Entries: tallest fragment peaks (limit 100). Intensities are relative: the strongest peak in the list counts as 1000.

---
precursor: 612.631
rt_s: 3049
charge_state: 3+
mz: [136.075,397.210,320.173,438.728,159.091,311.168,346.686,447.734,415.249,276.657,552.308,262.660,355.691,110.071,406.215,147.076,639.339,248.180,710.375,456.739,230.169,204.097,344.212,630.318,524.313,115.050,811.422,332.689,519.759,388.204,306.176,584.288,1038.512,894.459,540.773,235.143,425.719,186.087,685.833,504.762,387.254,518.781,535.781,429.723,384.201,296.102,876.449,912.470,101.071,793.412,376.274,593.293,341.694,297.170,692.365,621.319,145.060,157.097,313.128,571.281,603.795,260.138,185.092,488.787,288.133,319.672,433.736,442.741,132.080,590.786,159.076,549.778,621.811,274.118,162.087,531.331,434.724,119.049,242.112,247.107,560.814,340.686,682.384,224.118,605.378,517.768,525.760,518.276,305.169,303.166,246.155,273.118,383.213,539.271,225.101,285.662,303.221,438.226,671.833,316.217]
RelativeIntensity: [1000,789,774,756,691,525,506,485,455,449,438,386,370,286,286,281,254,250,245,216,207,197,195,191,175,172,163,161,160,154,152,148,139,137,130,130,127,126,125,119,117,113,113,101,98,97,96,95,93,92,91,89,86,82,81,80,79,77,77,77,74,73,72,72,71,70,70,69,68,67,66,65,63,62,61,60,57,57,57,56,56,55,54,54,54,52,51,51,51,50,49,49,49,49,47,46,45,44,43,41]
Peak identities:
147.076 y(2) +GA
204.097 y(3) +G
303.166 y(4) +V
344.212 b(1) +(tmt)-N
415.249 b(2) +A
552.308 b(3) +H
276.657 b(3)^2+
639.339 b(4) +S
320.173 b(4)^2+
710.375 b(5) +A
355.691 b(5)^2+
811.422 b(6) +T
406.215 b(6)^2+
912.470 b(7) +T
456.739 b(7)^2+
549.778 b(8)^2+ +W
593.293 b(9)^2+ +S
685.833 b(11)^2+ +GQ
186.087 y(3)-H2O
311.168 b(4)-H2O^2+
692.365 b(5)-H2O
346.686 b(5)-H2O^2+
793.412 b(6)-H2O
397.210 b(6)-H2O^2+
894.459 b(7)-H2O
447.734 b(7)-H2O^2+
540.773 b(8)-H2O^2+
584.288 b(9)-H2O^2+
316.217 a(1)
387.254 a(2)
524.313 a(3)
682.384 a(5)
115.050 internal-GG
145.060 internal-SG
157.097 internal-VG
159.076 internal-SA
260.138 internal-TW-CO
273.118 internal-SGQ
274.118 internal-WS
288.133 internal-TW
101.071 imm(Q)
110.071 imm(H)
136.075 imm(Y)
159.091 imm(W)
230.169 whole tag
Best candidate: (tmt)-NAHSATTWSGQYVGGA
Chance of being right: 99%
Organism: Streptomyces avidinii | Observed mass: 1834.871 Da | Specificity: one end was not made by the enzyme | Order taken from the database: G10-Q11, G15-A16

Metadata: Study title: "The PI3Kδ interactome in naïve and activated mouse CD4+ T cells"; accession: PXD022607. The sample was obtained from Mus musculus. Conditions of this sample: material: CD4+ T cell blasts; extract: streptavidin affinity purification; mixed: p110δ-AviTag vs control pull-down, unstimulated vs TCR-stimulated. Digestion of the proteins employed trypsin. Fragment spectra were generated by HCD and measured on Q Exactive Plus.